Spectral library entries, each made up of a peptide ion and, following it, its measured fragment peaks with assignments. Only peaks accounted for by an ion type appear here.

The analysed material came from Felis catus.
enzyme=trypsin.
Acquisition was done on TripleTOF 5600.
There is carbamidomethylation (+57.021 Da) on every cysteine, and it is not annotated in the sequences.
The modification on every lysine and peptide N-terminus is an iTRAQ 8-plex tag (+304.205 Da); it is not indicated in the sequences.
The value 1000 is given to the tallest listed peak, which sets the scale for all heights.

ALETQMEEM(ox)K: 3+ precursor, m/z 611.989
1) (305.208, 160) "tag ion"
2) (348.255, 83) "a1"
3) (376.247, 1000) "b1"
4) (451.312, 463) "y1"
5) (461.335, 122) "a2"
6) (489.330, 527) "b2"
7) (618.373, 467) "b3"
8) (701.409, 203) "b4-H2O"
9) (727.384, 115) "y3"
10) (792.435, 113) "y4-CH4SO"
11) (829.477, 100) "b5-H2O"
12) (847.472, 198) "b5"
Reliability: 0.95
Runners-up: ALETQM(ox)EEMK (prob. 0.05)

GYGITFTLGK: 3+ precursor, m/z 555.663
1) (136.076, 178) "Imm-Y"
2) (305.212, 124) "tag ion"
3) (362.233, 334) "b1"
4) (451.317, 375) "y1"
5) (497.302, 215) "a2"
6) (525.299, 295) "b2"
7) (582.320, 1000) "b3"
8) (667.413, 346) "a4"
9) (695.412, 570) "b4"
10) (722.460, 125) "y4"
11) (778.433, 383) "b5-H2O"
12) (796.457, 286) "b5"
13) (943.526, 180) "b6"
14) (1026.538, 144) "b7-H2O"
Reliability: 0.99